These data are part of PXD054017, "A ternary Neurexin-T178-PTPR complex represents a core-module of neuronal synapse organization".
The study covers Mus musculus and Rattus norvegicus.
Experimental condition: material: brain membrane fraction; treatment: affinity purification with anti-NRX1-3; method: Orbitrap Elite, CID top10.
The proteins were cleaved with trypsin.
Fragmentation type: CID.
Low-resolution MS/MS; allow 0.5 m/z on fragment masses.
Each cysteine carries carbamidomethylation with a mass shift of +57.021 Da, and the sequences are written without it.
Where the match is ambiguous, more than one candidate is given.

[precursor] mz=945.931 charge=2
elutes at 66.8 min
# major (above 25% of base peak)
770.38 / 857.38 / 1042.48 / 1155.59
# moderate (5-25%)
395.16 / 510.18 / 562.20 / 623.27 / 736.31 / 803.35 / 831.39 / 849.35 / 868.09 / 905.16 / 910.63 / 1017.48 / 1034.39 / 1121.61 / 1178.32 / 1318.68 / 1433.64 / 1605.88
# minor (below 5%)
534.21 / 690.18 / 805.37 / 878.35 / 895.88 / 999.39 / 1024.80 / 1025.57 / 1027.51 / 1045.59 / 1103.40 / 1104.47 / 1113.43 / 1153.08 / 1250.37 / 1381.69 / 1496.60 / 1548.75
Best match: GVEGS(+27.99)DYINASFIDGYR 0.45 or GVEGS(+27.99)DYINASFLDGYR 0.45
Interpreted peaks (first sequence):
m/z 395.16: y3
m/z 510.18: y4
m/z 623.27: y5
m/z 736.31: b7
m/z 770.38: y6
m/z 803.35: y14^2
m/z 831.39: b8-H2O
m/z 849.35: b8
m/z 857.38: y7
m/z 868.09: y15^2
m/z 1017.48: b10-NH3
m/z 1025.57: y9-NH3
m/z 1034.39: b10
m/z 1042.48: y9
m/z 1103.40: b11-H2O
m/z 1104.47: b11-NH3
m/z 1121.61: b11
m/z 1155.59: y10
m/z 1250.37: b12-H2O
m/z 1318.68: y11
m/z 1381.69: b13
m/z 1433.64: y12
m/z 1496.60: b14
m/z 1548.75: y13